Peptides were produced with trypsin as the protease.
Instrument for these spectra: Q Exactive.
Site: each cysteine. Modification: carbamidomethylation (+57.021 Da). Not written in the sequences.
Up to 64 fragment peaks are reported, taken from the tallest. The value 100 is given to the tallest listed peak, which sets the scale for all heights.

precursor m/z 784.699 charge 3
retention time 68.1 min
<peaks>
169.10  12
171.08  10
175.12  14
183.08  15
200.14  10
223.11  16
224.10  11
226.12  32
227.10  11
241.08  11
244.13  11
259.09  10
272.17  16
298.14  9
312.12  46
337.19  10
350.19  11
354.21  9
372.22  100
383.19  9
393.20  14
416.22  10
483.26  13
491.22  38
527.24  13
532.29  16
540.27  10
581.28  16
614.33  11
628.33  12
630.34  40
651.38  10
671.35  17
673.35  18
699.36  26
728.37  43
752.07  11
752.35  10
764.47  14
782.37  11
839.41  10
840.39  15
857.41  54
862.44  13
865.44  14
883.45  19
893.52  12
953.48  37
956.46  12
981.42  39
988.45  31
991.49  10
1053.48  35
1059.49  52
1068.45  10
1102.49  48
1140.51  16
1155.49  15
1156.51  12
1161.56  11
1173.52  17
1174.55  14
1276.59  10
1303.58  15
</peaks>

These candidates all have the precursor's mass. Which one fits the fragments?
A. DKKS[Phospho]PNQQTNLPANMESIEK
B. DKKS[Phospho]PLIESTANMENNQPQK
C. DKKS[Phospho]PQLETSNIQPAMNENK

B; DKKS[Phospho]PLIESTANMENNQPQK.

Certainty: almost certain
Identified fragments: b2-H2O at 226.12, b2-NH3 at 227.10, b2 at 244.13, b3-H2O at 354.21, b3 at 372.22, y4-NH3 at 483.26, b10-H2O 2+ at 581.28, y5 at 614.33, b6-H3PO4 at 651.38, b13-H3PO4 2+ at 699.36, y6 at 728.37, b7-H3PO4 at 764.47, y7-H2O at 839.41, y7-NH3 at 840.39, y7 at 857.41, b7 at 862.44, b8-H3PO4 at 893.52, y8 at 988.45, b8 at 991.49, y9 at 1102.49, y10-NH3 at 1156.51, b10-H2O at 1161.56, y10 at 1173.52